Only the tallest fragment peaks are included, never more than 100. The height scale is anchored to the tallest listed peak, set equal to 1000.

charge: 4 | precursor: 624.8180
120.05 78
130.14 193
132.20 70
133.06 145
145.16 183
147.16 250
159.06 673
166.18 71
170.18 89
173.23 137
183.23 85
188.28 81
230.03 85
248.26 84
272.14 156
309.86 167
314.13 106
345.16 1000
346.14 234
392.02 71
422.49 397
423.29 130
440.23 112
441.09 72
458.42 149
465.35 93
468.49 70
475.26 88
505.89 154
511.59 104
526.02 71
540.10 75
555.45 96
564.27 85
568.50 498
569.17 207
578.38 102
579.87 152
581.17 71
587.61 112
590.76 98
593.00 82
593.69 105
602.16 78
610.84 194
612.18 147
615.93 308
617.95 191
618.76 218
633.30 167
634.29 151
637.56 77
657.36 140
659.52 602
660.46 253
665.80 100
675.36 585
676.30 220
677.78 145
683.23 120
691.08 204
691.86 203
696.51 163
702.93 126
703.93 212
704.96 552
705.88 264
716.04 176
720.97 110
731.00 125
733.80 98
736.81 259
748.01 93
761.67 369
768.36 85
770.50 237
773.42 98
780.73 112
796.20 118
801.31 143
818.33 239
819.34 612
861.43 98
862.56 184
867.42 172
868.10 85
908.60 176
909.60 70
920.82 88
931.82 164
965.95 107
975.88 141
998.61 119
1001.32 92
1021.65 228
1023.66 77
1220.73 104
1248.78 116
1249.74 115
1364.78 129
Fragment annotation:
147.16 y1 +K
248.26 y2 +T
345.16 y3 +P
458.42 y4 +I
309.86 y5++ +C(+57.02)
675.36 y6 +G
861.43 y7 +W
173.23 b2 +TA
272.14 b3 +V
908.60 b8
1021.65 b9 +L
511.59 b9++
568.50 b11++ +GG
704.96 b13++ +IC(+57.02)
761.67 b14++ +L
818.33 b15++ +N
130.14 y1-NH3
657.36 y6-H2O
615.93 b12-H2O++
145.16 a2
1248.78 b12 or y10
159.06 Imm-W
676.30 y6 M+1
909.60 b8 M+1
Assignment: TAVVDREHLGGIC(+57.02)LNWGC(+57.02)IPTK
Est. probability: 99%
Modified residues: carbamidomethylation on C13 and carbamidomethylation on C18 | Formula: C108H174N32O32S2 | Calculated monoisotopic mass: 2495.2413 Da | Error: +0.6 ppm | Share of listed intensity explained: 38% | Backbone bonds with an ion: 14 of 21 | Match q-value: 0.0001 | Observed mass: 2495.243 Da | Residues whose order the peaks leave open: T1-A2, V4-H8, I12-C13

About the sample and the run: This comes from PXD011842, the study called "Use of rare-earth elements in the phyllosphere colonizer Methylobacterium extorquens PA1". organism=Methylorubrum extorquens PA1. Sample conditions: strain: PA1; material: bacterial cells; setting: in planta (Arabidopsis thaliana phyllosphere). Digestion of the proteins employed trypsin. Instrument: Orbitrap Fusion, HCD. Fragments were measured at unit resolution, so match them within 0.5 m/z.